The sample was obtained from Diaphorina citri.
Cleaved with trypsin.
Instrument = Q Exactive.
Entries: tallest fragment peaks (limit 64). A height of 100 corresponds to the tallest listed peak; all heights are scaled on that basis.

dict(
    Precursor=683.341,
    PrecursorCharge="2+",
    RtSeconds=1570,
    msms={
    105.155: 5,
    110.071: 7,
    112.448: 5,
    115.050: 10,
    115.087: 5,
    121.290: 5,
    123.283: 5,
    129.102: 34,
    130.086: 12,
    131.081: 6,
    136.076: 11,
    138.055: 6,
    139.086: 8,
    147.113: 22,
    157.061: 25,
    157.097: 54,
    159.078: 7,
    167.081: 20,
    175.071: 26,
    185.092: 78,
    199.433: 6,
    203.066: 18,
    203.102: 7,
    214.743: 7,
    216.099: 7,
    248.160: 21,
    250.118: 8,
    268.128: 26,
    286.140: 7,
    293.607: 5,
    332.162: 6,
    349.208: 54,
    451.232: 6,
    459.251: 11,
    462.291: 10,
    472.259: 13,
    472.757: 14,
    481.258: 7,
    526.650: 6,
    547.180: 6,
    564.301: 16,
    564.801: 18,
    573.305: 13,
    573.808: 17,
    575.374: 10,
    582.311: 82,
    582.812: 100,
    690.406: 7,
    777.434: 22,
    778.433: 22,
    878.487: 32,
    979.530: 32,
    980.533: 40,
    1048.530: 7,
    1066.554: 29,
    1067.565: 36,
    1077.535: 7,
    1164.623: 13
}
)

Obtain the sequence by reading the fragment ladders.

The uncharged mass of the precursor at m/z 683.341 (2+) is 1364.667 Da.

y-ion series, C-terminus onward, starting at 19.018 (water plus a proton):
y1 147.113: +128.095 = K
y2 248.160: +101.047 = T
y3 349.208: +101.048 = T
y4 462.291: +113.083 = L/I
y5 575.374: +113.083 = L/I
y6 690.406: +115.032 = D
y7 777.434: +87.028 = S
y8 878.487: +101.053 = T
y9 979.530: +101.043 = T
y10 1066.554: +87.024 = S
Final y -> MH+: 299.12 = a stretch of undetermined residues

What the steps support is (299.12 Da)STTSDLLTTK; they leave the rest open. Read L as L or I.

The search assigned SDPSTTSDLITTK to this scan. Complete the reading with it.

299.12: SDP, 299.112 by calculation
Total: 1364.667 Da calculated, 1364.667 Da from the precursor.

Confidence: confident
What each peak is: 129.102 y1-H2O | 130.086 y1-NH3 | 147.113 y1 | 175.071 a2 | 203.066 b2 | 248.160 y2 | 268.128 PST-H2O internal | 286.140 PST internal | 349.208 y3 | 462.291 y4 | 481.258 y9-H2O++ | 573.305 y11-H2O++ | 573.808 y11-H2O++ iso1 | 575.374 y5 | 582.311 y11++ | 582.812 y11++ iso1 | 690.406 y6 | 777.434 y7 | 878.487 y8 | 979.530 y9 | 1066.554 y10 | 1067.565 y10 iso1